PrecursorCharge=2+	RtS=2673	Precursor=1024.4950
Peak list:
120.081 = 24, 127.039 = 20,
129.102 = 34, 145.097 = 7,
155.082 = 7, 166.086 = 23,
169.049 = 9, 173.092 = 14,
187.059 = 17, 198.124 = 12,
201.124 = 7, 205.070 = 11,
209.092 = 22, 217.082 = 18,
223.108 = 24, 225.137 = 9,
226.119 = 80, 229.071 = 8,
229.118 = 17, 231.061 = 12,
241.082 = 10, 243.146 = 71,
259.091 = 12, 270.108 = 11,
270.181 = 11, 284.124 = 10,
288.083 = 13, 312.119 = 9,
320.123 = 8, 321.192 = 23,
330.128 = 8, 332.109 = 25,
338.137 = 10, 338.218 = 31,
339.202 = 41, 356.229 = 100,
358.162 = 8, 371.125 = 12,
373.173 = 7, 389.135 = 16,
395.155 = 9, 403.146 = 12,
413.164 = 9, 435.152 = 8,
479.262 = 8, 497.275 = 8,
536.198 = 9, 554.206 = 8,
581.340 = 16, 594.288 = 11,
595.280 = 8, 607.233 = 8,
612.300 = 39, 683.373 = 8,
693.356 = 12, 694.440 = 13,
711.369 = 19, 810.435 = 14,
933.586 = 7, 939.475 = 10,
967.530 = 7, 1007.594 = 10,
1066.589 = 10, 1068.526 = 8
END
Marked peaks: 166.086 (y1), 223.108 (y2), 338.137 (y3), 554.206 (y5), 243.146 (b2), 356.229 (b3), 581.340 (b5), 1066.589 (b10), 320.123 (y3-H2O), 435.152 (y4-H2O), 536.198 (y5-H2O), 607.233 (y6-H2O), 225.137 (b2-H2O), 226.119 (b2-NH3), 338.218 (b3-H2O), 339.202 (b3-NH3), 145.097 (internal AT-CO), 155.082 (internal AT-H2O), 173.092 (internal AT), 201.124 (internal VE-CO), 217.082 (internal TD), 229.118 (internal VE), 231.061 (internal DD), 241.082 (internal EE-H2O), 259.091 (internal EE), 288.083 (internal DDG), 312.119 (internal EEA-H2O), 330.128 (internal EEA), 332.109 (internal TDD), 358.162 (internal VEE), 373.173 (internal GTDV), 403.146 (internal ATDD), 497.275 (internal PQLGT), 612.300 (internal PQLGTD), 120.081 (Imm-F)
Top hit: NKIPQLGTDVVEEATDDGF, probability 99%
Formula: C88H138N22O34
Monoisotopic mass: 2046.9746 Da
Error: +0.4 ppm
Bonds covered: 8 of 18
Protein match: Eukaryotic translation initiation factor 3 subunit C (NIP1, A0A177DWE1)
Neutral mass: 2046.975 Da
Specificity: one end was not made by the enzyme
Stretches of unproven order: N1-K2, P4-Q5, L6-V10, V11-A14, T15-D16

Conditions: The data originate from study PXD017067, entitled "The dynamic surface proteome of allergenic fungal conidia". Recorded for this sample: organism: Alternaria alternata; material: resting conidia. Digestion was done with trypsin. Acquisition instrument: Q Exactive.